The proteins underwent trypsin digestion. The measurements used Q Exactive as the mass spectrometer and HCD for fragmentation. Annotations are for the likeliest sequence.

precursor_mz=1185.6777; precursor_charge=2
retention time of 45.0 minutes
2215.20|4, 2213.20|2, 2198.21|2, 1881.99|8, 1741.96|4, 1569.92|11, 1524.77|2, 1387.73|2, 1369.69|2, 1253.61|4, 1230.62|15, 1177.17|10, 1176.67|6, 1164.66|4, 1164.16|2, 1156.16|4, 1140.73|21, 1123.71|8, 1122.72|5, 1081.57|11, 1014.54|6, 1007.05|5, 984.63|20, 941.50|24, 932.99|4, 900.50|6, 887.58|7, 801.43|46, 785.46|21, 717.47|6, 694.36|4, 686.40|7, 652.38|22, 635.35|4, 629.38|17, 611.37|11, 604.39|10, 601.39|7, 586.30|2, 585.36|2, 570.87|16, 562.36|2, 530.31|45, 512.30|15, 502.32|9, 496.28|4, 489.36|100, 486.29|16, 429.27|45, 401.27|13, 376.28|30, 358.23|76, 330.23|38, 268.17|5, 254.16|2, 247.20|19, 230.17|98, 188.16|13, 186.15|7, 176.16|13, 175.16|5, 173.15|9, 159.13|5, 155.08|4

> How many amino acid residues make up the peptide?
Number of residues: 18.

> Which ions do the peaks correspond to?
489.36 -> y2, 230.17 -> intact tag, 358.23 -> b1, 801.43 -> b6, 530.31 -> b3, 429.27 -> b2, 330.23 -> a1, 376.28 -> y1, 941.50 -> b16^2, 785.46 -> y12^2, 1140.73 -> y8, 984.63 -> y7, 629.38 -> b4, 1230.62 -> b10, 512.30 -> b3-18, 401.27 -> a2, 1569.92 -> y12, 611.37 -> b4-18, 1177.17 -> prec-17^2, 604.39 -> y3, 502.32 -> a3, 1881.99 -> b16, 1123.71 -> y8-17, 601.39 -> a4, 686.40 -> b5, 887.58 -> y6, 1014.54 -> b8, 900.50 -> b7, 1176.67 -> prec-18^2, 717.47 -> y4, 268.17 -> int. PGL, 1122.72 -> y8-18, 155.08 -> int. PG, 1741.96 -> y14, 496.28 -> int. PGLLD, 1369.69 -> b11-17, 254.16 -> int. RP

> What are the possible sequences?
[TMT6plex]-QATVGDVNTDRPGLLDLK[TMT6plex] (prob. 99%)

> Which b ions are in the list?
b1, b2, b3, b4, b5, b6, b7, b8, b10 and b16.

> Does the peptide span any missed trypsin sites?
No missed cleavages.